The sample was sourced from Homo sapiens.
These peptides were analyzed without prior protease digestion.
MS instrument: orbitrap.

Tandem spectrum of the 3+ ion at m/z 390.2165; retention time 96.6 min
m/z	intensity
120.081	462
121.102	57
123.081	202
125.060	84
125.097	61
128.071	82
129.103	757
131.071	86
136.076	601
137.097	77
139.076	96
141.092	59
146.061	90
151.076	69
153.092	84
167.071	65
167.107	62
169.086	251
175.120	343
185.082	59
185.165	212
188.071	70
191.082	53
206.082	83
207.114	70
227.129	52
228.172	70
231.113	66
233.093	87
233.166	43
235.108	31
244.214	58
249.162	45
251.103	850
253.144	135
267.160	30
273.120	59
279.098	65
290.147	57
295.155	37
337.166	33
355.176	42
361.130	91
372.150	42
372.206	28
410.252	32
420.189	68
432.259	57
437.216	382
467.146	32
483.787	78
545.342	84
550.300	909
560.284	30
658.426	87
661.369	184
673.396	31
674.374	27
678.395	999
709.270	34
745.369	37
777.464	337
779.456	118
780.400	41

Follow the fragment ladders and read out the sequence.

In neutral form, the 3+ precursor at m/z 390.2165 has a mass of 1167.628 Da.

Series: y; read from: C-terminus; start: water plus a proton (19.018):
y1 175.120: +156.102 = R
y2 290.147: +115.027 = D
y3 437.216: +147.069 = F
y4 550.300: +113.084 = L/I
y5 678.395: +128.095 = K
y6 777.464: +99.069 = V
Mass difference, last y ion to MH+: 391.17 = an unread stretch

What the steps support is [391.17 Da]VKLFDR; they leave the rest open. L stands for leucine or isoleucine, which have the same mass.

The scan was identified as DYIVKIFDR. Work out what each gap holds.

391.17 Da is DYI, whose residues add up to 391.174.
The whole peptide comes to 1167.629 Da, against 1167.628 measured.

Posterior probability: 99%
Assigned peaks: 120.08: imm F, 136.08: imm Y, 175.12: y1, 228.17: int VK, 251.10: a2, 273.12: y2-17, 279.10: b2, 290.15: y2, 420.19: y3-17, 437.22: y3, 550.30: y4, 661.37: y5-17, 678.40: y5, 777.46: y6